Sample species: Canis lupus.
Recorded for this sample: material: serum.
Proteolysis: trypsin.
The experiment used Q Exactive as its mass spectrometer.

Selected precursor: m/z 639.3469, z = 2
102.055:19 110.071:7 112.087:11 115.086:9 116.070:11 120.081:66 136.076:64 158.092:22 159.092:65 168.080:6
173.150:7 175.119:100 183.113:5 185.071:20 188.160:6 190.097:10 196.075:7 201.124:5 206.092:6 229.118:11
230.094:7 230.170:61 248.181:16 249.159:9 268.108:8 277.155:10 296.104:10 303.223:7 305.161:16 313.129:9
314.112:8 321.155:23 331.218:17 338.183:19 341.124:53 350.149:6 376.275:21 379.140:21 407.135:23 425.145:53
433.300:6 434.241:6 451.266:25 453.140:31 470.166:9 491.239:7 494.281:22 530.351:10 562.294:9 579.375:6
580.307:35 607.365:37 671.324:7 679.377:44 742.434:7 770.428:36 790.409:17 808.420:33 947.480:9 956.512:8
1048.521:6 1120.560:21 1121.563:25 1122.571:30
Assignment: [TMT6plex]-TYLYWFR
Reliability: confident
Lower-ranked matches: n/a
PTMs: a TMT 6/10/11-plex tag on the N-terminus
Chemical formula: C62[13C]4H89N12[15N]O13
Calculated mass: 1276.6807 Da
Explained intensity: 44%
Peptide ends: one end was not made by the enzyme
Labelled peaks: imm R-NH3 at 112.09; imm F at 120.08; imm Y at 136.08; y1-NH3 at 158.09; imm W at 159.09; y1 at 175.12; cleaved tag at 230.17; a1 at 303.22; y2-NH3 at 305.16; b1 at 331.22; y3-NH3 at 491.24; b2 at 494.28; a3 at 579.38; b3 at 607.37; y4 at 671.32; a4 at 742.43; b4 at 770.43; y6 at 947.48; b5 at 956.51